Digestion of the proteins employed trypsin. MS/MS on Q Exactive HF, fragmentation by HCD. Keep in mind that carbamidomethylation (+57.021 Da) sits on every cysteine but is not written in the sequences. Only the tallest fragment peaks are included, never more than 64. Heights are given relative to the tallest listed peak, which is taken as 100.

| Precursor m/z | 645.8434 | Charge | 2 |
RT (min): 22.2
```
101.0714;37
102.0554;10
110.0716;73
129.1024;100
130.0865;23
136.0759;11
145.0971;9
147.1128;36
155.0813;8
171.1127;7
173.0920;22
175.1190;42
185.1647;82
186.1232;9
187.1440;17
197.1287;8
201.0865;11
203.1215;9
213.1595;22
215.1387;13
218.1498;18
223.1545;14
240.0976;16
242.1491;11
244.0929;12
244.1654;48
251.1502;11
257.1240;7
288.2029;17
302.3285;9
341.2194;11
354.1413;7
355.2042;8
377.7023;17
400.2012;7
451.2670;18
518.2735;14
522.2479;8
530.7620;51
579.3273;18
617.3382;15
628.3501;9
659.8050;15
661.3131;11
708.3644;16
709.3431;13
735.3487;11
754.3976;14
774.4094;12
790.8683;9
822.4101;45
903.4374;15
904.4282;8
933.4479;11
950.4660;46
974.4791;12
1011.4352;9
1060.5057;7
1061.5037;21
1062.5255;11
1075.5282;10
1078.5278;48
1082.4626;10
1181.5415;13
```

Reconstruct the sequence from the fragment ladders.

Converting the precursor at m/z 645.8434 (2+) to neutral mass gives 1289.672 Da.

In the y series, reading runs from the C-terminus and begins at water plus a proton (19.018):
y1 175.1190: +156.1012 = R
y2 288.2029: +113.0839 = L/I
y3 451.2670: +163.0641 = Y
y4 579.3273: +128.0603 = Q
y5 708.3644: +129.0371 = E
y6 822.4101: +114.0457 = N
y7 950.4660: +128.0559 = Q
y8 1078.5278: +128.0618 = Q
Going from the last y ion to the whole peptide (MH+): 212.15 = a gap that fits L/I + V (order open)

b ions, from the N-terminus, starting at a proton (1.007):
b2 213.1595: +212.1522 = a gap that fits L/I + V (order open)
b3 341.2194: +128.0599 = Q

Putting the steps together: [212.1522 Da]QQNEQYLR. This is not a full sequence. L stands for leucine or isoleucine, which have the same mass.

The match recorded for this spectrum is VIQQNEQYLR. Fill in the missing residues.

VI accounts for the 212.1522 gap (calc. 212.152).
The whole peptide comes to 1289.673 Da, against 1289.672 measured.

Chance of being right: 0.99
Ion assignments:
185.16: a2
530.76: y8-H2O(2+)
1078.53: y8
950.47: y7
822.41: y6
175.12: y1
101.07: imm(Q)
213.16: b2
1061.50: y8-NH3
451.27: y3
579.33: y4
288.20: y2
708.36: y5
341.22: b3
136.08: imm(Y)
933.45: y7-NH3
102.06: imm(E)